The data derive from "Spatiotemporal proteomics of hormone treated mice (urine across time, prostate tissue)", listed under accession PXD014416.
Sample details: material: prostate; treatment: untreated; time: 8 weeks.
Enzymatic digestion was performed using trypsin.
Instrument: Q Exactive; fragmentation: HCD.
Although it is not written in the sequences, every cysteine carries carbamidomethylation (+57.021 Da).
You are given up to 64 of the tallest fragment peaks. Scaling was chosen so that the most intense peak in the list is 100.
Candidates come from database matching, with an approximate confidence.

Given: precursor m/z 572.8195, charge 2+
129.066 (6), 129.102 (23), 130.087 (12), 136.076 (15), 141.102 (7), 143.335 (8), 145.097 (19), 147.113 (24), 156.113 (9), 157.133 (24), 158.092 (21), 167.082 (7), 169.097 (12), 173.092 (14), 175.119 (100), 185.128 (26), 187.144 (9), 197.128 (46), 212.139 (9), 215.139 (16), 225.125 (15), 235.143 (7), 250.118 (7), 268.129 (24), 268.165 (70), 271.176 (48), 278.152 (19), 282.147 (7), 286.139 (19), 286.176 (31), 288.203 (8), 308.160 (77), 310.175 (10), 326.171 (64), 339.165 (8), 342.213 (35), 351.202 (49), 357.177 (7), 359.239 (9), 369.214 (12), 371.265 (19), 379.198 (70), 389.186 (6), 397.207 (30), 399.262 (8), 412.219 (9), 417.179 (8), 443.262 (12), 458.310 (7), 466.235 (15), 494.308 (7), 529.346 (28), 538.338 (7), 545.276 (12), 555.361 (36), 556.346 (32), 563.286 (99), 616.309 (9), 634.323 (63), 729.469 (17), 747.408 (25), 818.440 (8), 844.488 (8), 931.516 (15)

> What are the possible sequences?
#1 VNSDGTLVALR [99%]

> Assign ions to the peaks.
y1-NH3: 158.09
y1: 175.12
y2-NH3: 271.18
y2: 288.20
y3-NH3: 342.21
y3: 359.24
y4: 458.31
y7: 729.47
y8: 844.49
y9: 931.52

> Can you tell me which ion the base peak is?
Ion y1 is the peak at m/z 175.119: the last residue (R), charge 1+.

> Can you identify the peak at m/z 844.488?
For m/z 844.488, the assignment is y8: the last 8 residues (DGTLVALR), charge 1+.